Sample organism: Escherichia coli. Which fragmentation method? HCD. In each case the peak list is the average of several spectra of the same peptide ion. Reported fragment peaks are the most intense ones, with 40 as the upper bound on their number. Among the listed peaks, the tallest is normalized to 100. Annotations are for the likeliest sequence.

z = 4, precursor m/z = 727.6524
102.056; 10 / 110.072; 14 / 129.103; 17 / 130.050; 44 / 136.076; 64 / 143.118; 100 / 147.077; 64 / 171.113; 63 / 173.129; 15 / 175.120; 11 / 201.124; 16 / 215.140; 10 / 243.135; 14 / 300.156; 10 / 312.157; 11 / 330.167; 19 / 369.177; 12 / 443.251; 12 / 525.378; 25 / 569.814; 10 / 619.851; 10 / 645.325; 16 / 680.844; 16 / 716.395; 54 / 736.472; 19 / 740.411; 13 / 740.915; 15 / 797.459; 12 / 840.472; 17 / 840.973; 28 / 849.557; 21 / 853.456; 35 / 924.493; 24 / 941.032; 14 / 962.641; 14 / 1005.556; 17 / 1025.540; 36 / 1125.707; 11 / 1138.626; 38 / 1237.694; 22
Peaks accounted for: 147.077 -> y1 | 525.378 -> b5 | 736.472 -> b7 | 849.557 -> b8 | 962.641 -> b9 | 1125.707 -> b10 | 130.050 -> y1-NH3 | 110.072 -> imm. H | 136.076 -> imm. Y
First choice: KLLAVPNLIYPQFATHNAHTLAAIYQ (confidence 60%); alternatively none of these (confidence 40%)